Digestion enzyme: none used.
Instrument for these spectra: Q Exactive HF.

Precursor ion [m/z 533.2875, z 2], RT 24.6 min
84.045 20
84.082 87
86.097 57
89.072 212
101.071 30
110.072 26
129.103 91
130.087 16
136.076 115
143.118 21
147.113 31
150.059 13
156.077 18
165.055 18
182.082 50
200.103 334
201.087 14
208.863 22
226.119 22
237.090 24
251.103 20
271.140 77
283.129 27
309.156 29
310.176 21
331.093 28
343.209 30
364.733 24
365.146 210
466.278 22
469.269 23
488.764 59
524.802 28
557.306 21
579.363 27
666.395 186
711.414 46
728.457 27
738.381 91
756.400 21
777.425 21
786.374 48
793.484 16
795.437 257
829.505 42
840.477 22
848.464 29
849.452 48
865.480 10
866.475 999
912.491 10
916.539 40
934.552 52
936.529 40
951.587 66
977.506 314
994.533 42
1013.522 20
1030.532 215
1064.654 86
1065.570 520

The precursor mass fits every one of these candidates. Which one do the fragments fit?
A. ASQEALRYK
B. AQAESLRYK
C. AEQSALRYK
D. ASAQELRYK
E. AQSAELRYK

It is B, AQAESLRYK.

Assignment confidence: almost certain
Peak assignments: 147.113 [y1]; 310.176 [y2]; 466.278 [y3]; 579.363 [y4]; 666.395 [y5]; 795.437 [y6]; 866.475 [y7]; 994.533 [y8]; 200.103 [b2]; 271.140 [b3]; 756.400 [b7]; 129.103 [y1-H2O]; 130.087 [y1-NH3]; 777.425 [y6-H2O]; 848.464 [y7-H2O]; 849.452 [y7-NH3]; 977.506 [y8-NH3]; 488.764 [y8-H2O(2+)]; 1065.570 [p]; 201.087 [internal-AE]; 84.045 [imm E-H2O]; 84.082 [imm K-NH3]; 86.097 [imm L/I]; 101.071 [imm Q]; 136.076 [imm Y]